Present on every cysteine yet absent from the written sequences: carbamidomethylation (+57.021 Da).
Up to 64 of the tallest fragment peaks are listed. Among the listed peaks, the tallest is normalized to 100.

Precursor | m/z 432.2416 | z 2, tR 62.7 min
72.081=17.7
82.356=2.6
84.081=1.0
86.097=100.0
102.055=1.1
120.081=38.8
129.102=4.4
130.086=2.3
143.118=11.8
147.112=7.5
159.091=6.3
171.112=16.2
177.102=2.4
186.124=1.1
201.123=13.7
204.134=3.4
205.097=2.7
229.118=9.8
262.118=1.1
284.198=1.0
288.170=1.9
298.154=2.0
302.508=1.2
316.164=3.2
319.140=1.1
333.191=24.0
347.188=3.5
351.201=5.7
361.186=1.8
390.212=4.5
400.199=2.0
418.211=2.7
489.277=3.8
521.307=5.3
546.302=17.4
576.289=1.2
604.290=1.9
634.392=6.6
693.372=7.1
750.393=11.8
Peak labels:
86.097 → Imm-L/I
120.081 → Imm-F
333.191 → y2
72.081 → Imm-V
546.302 → y5
171.112 → b2
750.393 → y7
143.118 → a2
147.112 → y1
693.372 → y6
159.091 → Imm-W
129.102 → y1-H2O
489.277 → y4
347.188 → y6^2
316.164 → y2-NH3
205.097 → internal-GF
177.102 → internal-GF-CO
130.086 → y1-NH3
400.199 → internal-GGVW
361.186 → internal-FGGV
262.118 → internal-GFG
319.140 → internal-GFGG
84.081 → Imm-K-NH3
Assignment: LGFGGVWK
Posterior probability: 99%
Competing matches: none close
PTMs: none; Calculated monoisotopic mass: 862.4701 Da; Error: -1.7 ppm; Explained intensity: 81%; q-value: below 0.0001; Protein match: Phosphate carrier protein, mitochondrial (A0A7M7GD93); Residues: 281-288; Protein's organism: Nasonia vitripennis; Observed mass: 862.469 Da

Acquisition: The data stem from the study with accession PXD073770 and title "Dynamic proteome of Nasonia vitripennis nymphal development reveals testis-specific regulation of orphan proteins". Source species: Nasonia vitripennis. The protease used was trypsin. Spectra from Q Exactive HF.